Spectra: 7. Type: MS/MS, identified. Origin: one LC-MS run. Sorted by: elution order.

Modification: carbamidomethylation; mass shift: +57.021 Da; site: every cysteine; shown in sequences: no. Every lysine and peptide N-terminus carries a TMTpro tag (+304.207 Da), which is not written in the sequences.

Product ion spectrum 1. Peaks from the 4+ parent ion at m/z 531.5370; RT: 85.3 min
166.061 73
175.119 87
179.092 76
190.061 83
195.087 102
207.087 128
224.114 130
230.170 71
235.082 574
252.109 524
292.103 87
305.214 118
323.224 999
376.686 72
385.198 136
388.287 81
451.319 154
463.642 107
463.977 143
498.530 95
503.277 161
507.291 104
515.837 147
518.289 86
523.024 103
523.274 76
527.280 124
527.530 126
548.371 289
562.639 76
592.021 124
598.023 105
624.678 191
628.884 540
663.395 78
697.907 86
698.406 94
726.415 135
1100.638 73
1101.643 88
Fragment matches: 451.319 y1, 548.371 y2, 515.837 y6^2+, 628.884 y8^2+, 523.274 y11^3+, 663.395 y9-H3PO4^2+, 385.198 b5-H3PO4^2+, 527.280 prec-NH3^4+, 305.214 tag ion, 527.530 prec-NH3^4+ 13C
Possible sequences:
- NHGSS(ph)PEQVVRPK, probability 0.95
Modifications: phosphorylation on S5; Calculated monoisotopic mass: 2122.1181 Da; Precursor error: +0.4 ppm; Protein's organism: Homo sapiens

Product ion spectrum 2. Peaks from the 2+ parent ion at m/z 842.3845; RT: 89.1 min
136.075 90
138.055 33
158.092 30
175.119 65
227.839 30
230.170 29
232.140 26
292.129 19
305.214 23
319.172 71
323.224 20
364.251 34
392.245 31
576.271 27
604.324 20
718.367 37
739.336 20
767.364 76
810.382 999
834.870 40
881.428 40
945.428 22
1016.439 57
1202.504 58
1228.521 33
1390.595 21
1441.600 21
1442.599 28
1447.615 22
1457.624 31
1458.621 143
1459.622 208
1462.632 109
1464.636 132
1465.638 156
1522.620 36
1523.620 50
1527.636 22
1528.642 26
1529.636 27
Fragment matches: 175.119 y1, 232.140 y2, 319.172 y3, 576.271 y5, 739.336 y6, 1016.439 y8, 392.245 b1, 945.428 b5, 158.092 y1-NH3, 1228.521 y10-CH4SO, 604.324 b3-CH4SO, 718.367 b4-CH4SO, 881.428 b5-CH4SO, 364.251 a1, 810.382 prec-CH4SO^2+, 136.075 imm Y, 305.214 tag ion
Possible sequences:
- SM(ox)ENYYQESGR, probability 0.99
Modifications: oxidation on M2; Calculated monoisotopic mass: 1682.7531 Da; Precursor error: +0.8 ppm; Protein's organism: Homo sapiens

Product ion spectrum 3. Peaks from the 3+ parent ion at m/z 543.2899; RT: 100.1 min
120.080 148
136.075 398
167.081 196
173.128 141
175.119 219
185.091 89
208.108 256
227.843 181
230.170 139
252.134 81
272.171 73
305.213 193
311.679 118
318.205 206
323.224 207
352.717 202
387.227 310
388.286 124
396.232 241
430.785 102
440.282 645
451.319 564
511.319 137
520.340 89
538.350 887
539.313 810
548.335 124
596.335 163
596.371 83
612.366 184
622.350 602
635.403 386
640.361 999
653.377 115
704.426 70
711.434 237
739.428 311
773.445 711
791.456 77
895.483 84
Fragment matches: 451.319 y1, 538.350 y2, 635.403 y3, 318.205 y3^2+, 539.313 b2, 640.361 b3, 739.428 b4, 520.340 y2-H2O, 704.426 y4-H3PO4, 352.717 y4-H3PO4^2+, 791.456 y5-H3PO4, 396.232 y5-H3PO4^2+, 622.350 b3-H2O, 895.483 b6-H3PO4, 440.282 a1, 511.319 a2, 612.366 a3, 711.434 a4, 167.081 internal-PS-H2O, 185.091 internal-PS, 136.075 imm Y, 305.213 tag ion
Possible sequences:
- YATVSS(ph)PSK, probability 0.95
Modifications: phosphorylation on S6; Calculated monoisotopic mass: 1626.8515 Da; Precursor error: -2.2 ppm; Protein's organism: Homo sapiens

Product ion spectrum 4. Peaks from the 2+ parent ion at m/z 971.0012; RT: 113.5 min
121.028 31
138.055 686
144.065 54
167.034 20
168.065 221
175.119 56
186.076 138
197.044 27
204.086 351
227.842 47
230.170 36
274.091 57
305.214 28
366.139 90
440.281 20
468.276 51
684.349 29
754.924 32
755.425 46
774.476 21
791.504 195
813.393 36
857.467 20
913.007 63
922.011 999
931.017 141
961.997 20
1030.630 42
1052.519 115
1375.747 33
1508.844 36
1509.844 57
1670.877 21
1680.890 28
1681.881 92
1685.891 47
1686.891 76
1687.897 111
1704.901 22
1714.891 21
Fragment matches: 175.119 y1, 791.504 y4, 468.276 b1, 684.349 b3, 813.393 b4, 774.476 y4-NH3, 1030.630 y7-H3PO4, 1375.747 y10-H3PO4, 1052.519 b7-H3PO4, 440.281 a1, 922.011 prec-H3PO4^2+, 961.997 prec-H2O^2+, 305.214 tag ion
Possible sequences:
- YSEEGLS(ph)PSKR, probability 0.99
Modifications: phosphorylation on S7; Calculated monoisotopic mass: 1939.9902 Da; Precursor error: -1.2 ppm; Protein's organism: Homo sapiens

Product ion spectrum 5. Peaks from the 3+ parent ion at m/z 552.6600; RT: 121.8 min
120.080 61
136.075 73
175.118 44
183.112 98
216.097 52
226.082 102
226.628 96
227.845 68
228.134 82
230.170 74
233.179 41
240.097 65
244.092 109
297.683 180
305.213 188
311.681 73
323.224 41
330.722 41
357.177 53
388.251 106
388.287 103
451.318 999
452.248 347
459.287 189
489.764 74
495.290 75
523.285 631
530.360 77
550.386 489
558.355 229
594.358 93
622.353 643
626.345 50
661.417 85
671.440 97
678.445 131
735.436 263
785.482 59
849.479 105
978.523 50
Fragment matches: 451.318 y1, 550.386 y2, 678.445 y3, 452.248 b1, 523.285 b2, 622.353 b3, 735.436 b4, 849.479 b5, 978.523 b6, 661.417 y3-NH3, 459.287 b2-CH4SO, 558.355 b3-CH4SO, 671.440 b4-CH4SO, 785.482 b5-CH4SO, 495.290 a2, 594.358 a3, 216.097 internal-NE-CO, 226.082 internal-NE-H2O, 228.134 internal-LN, 244.092 internal-NE, 357.177 internal-LNE, 305.213 tag ion
Possible sequences:
- M(ox)AVLNEQVK, probability 0.99
Modifications: oxidation on M1; Calculated monoisotopic mass: 1654.9573 Da; Precursor error: +0.5 ppm; Protein's organism: Homo sapiens

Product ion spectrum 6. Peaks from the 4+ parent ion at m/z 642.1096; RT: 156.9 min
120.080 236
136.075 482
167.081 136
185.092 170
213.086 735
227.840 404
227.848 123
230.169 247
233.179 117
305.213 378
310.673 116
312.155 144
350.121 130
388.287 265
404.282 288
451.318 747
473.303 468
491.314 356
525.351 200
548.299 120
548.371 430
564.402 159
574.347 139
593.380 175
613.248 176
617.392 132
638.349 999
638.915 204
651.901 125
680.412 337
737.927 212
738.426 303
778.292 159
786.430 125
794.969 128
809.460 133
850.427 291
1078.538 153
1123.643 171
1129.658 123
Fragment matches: 451.318 y1, 548.371 y2, 404.282 b1, 491.314 b2, 638.349 b3, 850.427 b5, 1078.538 b7, 617.392 y3-H3PO4, 1129.658 y4-H2O, 525.351 y4-H3PO4^2+, 638.915 y6-H3PO4^2+, 473.303 b2-H2O, 574.347 b3-CH4SO, 786.430 b5-CH4SO, 185.092 internal-PD-CO, 213.086 internal-PD, 312.155 internal-PDV, 305.213 tag ion
Possible sequences:
- VSM(ox)PDVELNLKS(ph)PK, probability 0.99
Modifications: oxidation on M3 and phosphorylation on S12; Calculated monoisotopic mass: 2564.4107 Da; Precursor error: -0.5 ppm; Protein's organism: Homo sapiens

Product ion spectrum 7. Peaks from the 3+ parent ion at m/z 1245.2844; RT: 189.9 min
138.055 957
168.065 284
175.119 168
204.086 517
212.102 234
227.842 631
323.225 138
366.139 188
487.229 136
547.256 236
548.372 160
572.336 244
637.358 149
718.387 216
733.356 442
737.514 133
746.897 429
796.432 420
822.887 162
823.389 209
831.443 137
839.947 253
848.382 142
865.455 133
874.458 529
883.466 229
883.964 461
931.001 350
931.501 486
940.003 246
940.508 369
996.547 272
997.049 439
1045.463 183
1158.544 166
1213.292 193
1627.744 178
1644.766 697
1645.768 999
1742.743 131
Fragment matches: 175.119 y1, 547.256 y5, 733.356 y7, 848.382 y8, 1742.743 y15, 737.514 b1, 572.336 b4^2+, 718.387 b6^2+, 746.897 b7^2+, 796.432 b8^2+, 839.947 b9^2+, 883.466 b10^2+, 940.003 b11^2+, 996.547 b12^2+, 1045.463 y10-H3PO4, 1158.544 y11-H3PO4, 1644.766 y15-H3PO4, 822.887 y15-H3PO4^2+, 874.458 b10-H2O^2+, 931.001 b11-H2O^2+, 212.102 internal-PN, 487.229 internal-PNFQ, 823.389 y15-H3PO4^2+ 13C, 883.964 b10^2+ 13C, 931.501 b11-H2O^2+ 13C, 940.508 b11^2+ 13C, 997.049 b12^2+ 13C, 1645.768 y15-H3PO4 13C
Possible sequences:
- KYQDEYGVSSIIPNFQIS(ph)QDSVGNSNR, probability 0.99
Modifications: phosphorylation on S18; Calculated monoisotopic mass: 3732.8282 Da; Precursor error: +0.9 ppm; Protein's organism: Homo sapiens

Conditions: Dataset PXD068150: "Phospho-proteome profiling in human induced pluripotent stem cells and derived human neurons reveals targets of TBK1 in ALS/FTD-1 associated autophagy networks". Sample species: Homo sapiens. The sample: method: TMTpro 18-plex, Orbitrap HCD MS2. The proteins had been digested by trypsin. Ions fragmented via HCD.